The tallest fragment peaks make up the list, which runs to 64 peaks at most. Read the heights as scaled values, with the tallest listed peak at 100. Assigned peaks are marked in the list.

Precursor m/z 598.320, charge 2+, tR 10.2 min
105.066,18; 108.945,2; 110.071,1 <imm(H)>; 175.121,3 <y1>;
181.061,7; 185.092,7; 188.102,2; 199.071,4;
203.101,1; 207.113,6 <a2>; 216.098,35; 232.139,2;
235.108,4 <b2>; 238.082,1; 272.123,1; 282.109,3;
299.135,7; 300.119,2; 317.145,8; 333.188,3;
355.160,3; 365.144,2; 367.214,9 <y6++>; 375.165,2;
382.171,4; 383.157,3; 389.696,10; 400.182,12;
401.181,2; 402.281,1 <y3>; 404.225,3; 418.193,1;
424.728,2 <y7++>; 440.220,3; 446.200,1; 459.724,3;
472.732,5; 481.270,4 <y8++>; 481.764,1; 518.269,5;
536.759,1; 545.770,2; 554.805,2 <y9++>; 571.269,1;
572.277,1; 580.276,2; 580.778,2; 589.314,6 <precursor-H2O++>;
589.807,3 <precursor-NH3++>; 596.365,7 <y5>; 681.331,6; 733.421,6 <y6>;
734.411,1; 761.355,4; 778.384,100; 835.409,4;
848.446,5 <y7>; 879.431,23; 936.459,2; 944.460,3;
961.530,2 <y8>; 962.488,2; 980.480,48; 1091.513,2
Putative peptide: SFLDHGHKVR
Confidence: high
Alternatives: none
Modifications: none | Theoretical neutral mass: 1194.6258 Da | Share of listed intensity explained: 15% | Backbone bonds with an ion: 7 of 9 | Protein match: Translation initiation factor IF-3 (infC, B2UMJ5) | Residues: 122-131 | Protein's organism: Akkermansia muciniphila | Observed mass: 1194.625 Da | Specificity: one end was not made by the enzyme | Residues the ladder does not order: G6-H7, K8-V9

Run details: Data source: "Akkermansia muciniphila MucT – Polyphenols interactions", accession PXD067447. The sample analysed here came from Akkermansia muciniphila ATCC BAA-835. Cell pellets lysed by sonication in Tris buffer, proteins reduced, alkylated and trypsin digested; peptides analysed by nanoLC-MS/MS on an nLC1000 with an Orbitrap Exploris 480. Experimental condition: strain: MucT (ATCC BAA-835); material: cells; medium: basal medium; treatment: vehicle control; time: 12 h. The protease used was trypsin. Acquisition: HCD on Orbitrap Exploris 480.